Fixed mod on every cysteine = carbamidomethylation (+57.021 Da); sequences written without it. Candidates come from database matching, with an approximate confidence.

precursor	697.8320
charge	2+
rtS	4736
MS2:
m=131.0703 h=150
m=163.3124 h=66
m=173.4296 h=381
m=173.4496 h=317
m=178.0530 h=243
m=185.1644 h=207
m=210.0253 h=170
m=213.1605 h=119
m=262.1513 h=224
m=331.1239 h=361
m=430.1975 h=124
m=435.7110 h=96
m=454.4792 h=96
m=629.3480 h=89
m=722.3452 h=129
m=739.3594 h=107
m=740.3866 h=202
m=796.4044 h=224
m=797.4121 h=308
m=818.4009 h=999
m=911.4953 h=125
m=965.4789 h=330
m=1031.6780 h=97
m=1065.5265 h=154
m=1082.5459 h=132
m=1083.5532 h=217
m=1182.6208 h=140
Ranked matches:
  SDQVFPGVTSDSR	0.90
Chemical formula: C58H91N17O23; Precursor mass error: +1.5 ppm; Matched intensity: 35%; Bonds covered: 4 of 12; Species: Mus musculus; Measured neutral mass: 1393.649 Da
Fragment matches: 262.1513 y2, 331.1239 b3, 430.1975 b4, 818.4009 y8, 965.4789 y9

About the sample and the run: Sample: Mus musculus. Immunoprecipitation of SLX/SLXL1 from mouse testis lysate followed by mass spectrometry. Testes from wild type, Slx knockout, Slxl1 knockout and double knockout males were compared to identify interacting proteins. Conditions of this sample: material: testis lysate; treatment: SLX/SLXL1 antibody immunoprecipitation. Digest: trypsin. The fragments were produced by HCD.